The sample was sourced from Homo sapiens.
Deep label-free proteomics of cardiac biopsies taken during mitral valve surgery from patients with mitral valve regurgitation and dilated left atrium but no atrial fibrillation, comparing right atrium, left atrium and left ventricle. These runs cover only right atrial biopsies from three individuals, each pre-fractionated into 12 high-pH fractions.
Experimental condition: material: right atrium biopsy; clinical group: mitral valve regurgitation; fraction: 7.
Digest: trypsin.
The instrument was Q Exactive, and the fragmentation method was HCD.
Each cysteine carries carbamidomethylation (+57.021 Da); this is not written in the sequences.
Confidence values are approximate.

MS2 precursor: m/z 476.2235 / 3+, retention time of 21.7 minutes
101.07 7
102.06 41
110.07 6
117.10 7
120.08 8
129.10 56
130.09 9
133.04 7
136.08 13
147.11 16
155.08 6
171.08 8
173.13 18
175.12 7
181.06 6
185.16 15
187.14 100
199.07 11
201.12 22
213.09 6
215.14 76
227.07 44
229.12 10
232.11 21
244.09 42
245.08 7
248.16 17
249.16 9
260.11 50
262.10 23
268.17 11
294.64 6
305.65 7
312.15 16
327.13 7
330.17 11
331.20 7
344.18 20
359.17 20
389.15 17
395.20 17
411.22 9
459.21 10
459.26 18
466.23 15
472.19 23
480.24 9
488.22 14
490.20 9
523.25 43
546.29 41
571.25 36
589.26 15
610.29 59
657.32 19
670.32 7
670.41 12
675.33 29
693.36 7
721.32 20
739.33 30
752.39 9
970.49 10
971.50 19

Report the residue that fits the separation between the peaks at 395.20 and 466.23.
The spacing of 71.03 matches alanine (A), whose residue mass is 71.04.

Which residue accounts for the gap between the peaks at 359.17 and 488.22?
With a residue mass of 129.04, glutamate (E) matches the gap of 129.05.

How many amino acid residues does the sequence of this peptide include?
The peptide has 13 residues.

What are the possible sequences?
VCVETVESGAM(+15.99)TK
Confidence: 99%

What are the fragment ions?
immonium E = 102.06, y1-H2O = 129.10, y1-NH3 = 130.09, immonium C(cam) = 133.04, y1 = 147.11, a2 = 232.11, y2 = 248.16, b2 = 260.11, y6++ = 305.65, int VET-H2O = 312.15, int VET = 330.17, y3-CH4SO = 331.20, b3 = 359.17, int CVE = 389.15, y3 = 395.20, int ETVE = 459.21, y5-CH4SO = 459.26, y4 = 466.23, b4 = 488.22, int CVET = 490.20, y5 = 523.25, y6-CH4SO = 546.29, b5-H2O = 571.25, b5 = 589.26, y6 = 610.29, b6-H2O = 670.32, y7-CH4SO = 675.33, y7-H2O = 721.32, y7 = 739.33